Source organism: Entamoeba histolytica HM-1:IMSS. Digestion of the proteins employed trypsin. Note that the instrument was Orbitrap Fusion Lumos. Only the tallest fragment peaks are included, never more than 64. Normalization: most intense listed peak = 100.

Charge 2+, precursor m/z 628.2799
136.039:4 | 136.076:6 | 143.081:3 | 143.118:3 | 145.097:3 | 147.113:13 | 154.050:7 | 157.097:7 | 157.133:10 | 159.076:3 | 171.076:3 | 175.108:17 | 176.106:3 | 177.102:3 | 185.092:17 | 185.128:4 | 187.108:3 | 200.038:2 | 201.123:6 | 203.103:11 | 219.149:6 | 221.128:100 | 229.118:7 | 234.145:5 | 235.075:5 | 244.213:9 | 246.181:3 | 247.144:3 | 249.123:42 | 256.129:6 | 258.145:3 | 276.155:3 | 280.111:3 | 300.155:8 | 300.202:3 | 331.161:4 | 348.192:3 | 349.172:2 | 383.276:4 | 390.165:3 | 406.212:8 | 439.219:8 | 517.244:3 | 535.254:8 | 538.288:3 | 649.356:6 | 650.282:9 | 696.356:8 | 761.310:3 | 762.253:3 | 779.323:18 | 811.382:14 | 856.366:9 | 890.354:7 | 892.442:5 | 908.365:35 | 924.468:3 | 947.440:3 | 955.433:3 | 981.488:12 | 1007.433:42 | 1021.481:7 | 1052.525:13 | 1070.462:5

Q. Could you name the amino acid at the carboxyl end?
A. K = lysine.

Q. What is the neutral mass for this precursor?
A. (m/z − 1.00728) × 2 = 1254.545 Da.

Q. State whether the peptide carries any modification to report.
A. Yes, namely carbamidomethylation on C8.

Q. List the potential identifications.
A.
1) TFVEEDEC[Carbamidomethyl]VK - 99%

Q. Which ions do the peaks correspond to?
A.
m/z 147.11: y_1
m/z 201.12: int(VE-28)
m/z 219.15: int(FV-28)
m/z 221.13: a_2
m/z 229.12: int(VE)
m/z 246.18: y_2
m/z 247.14: int(FV)
m/z 249.12: b_2
m/z 348.19: b_3
m/z 390.17: y_6^2
m/z 406.21: y_3
m/z 517.24: y_4-18
m/z 535.25: y_4
m/z 650.28: y_5
m/z 761.31: y_6-18
m/z 779.32: y_6
m/z 890.35: y_7-18
m/z 908.37: y_7
m/z 1007.43: y_8
Probably mixed in: TTAGIDGTVYEK, 2+, precursor 627.81. Ions: b_2 203.10, y_2 276.16, b_4 331.16, y_3 439.22, y_4 538.29, y_6 696.36, y_7 811.38, y_8 924.47, y_9 981.49, y_10 1052.53